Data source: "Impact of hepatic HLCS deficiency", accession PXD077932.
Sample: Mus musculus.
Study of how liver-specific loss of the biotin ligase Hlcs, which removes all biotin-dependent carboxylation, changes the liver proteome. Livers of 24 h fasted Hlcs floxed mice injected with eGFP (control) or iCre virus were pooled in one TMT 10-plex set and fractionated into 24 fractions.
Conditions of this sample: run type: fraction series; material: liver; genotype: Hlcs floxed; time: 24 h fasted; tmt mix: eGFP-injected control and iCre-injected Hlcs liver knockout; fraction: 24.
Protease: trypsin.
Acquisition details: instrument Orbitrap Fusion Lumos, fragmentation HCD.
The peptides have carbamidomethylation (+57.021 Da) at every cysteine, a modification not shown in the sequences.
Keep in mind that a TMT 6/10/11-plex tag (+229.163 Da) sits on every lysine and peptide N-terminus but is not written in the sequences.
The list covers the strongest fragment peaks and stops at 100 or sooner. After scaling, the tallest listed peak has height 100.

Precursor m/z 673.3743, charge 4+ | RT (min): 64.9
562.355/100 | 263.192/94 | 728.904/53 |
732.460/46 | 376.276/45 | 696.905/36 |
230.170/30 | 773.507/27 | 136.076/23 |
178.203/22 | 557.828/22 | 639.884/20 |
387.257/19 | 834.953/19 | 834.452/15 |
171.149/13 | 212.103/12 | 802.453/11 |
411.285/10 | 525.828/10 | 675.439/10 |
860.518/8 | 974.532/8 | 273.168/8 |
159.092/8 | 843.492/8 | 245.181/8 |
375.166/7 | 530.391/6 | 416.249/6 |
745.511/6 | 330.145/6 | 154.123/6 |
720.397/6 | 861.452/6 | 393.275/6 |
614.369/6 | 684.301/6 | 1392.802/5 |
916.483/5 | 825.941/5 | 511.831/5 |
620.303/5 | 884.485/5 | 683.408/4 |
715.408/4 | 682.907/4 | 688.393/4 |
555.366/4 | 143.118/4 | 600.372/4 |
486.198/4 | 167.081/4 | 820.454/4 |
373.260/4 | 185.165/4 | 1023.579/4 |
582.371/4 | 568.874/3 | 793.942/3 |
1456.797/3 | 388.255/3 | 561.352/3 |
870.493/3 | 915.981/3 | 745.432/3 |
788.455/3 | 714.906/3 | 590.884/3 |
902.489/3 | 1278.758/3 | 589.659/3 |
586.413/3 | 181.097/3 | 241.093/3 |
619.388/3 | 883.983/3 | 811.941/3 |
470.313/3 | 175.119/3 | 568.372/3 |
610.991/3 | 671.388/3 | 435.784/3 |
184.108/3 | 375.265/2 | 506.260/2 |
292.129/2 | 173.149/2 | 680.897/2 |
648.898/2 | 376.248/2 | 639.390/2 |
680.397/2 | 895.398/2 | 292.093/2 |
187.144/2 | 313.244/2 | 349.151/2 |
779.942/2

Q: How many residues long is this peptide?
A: The peptide has 16 residues.

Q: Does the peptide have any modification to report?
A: Yes, it carries oxidation on M5.

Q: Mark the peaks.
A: 376.276 -> y1 +K | 562.355 -> y2 +W | 675.439 -> y3 +I | 732.460 -> y4 +G | 860.518 -> y5 +Q | 1023.579 -> y6 +Y | 416.249 -> b1 +W | 773.507 -> b2 +K | 387.257 -> b2(2+) | 435.784 -> b3(2+) +P | 557.828 -> b5(2+) +PM[Oxidation] | 614.369 -> b6(2+) +I | 1456.797 -> b8 +DN | 728.904 -> b8(2+) | 834.452 -> b10(2+) +PN | 915.981 -> b11(2+) +Y | 273.168 -> y2-17(2+) | 843.492 -> y5-17 | 1278.758 -> b7-64 | 1392.802 -> b8-64 | 720.397 -> b8-17(2+) | 825.941 -> b10-17(2+) | 388.255 -> a1 | 745.511 -> a2 | 184.108 -> internal NP-28 | 212.103 -> internal NP | 292.129 -> internal YQ | 349.151 -> internal YQG | 375.166 -> internal PNY | 684.301 -> internal PPM[Oxidation]IDN | 136.076 -> immonium Y | 159.092 -> immonium W | 230.170 -> tag ion | 834.953 -> b10(2+) iso1 | 916.483 -> b11(2+) iso1

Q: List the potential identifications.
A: {"WKPPM[Oxidation]IDNPNYQGIWK": "strong, 95%"}

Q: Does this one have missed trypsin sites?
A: Missed sites: 0.

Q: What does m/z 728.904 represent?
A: m/z 728.904 = b8(2+); the first 8 residues (WKPPMIDN), charge 2+.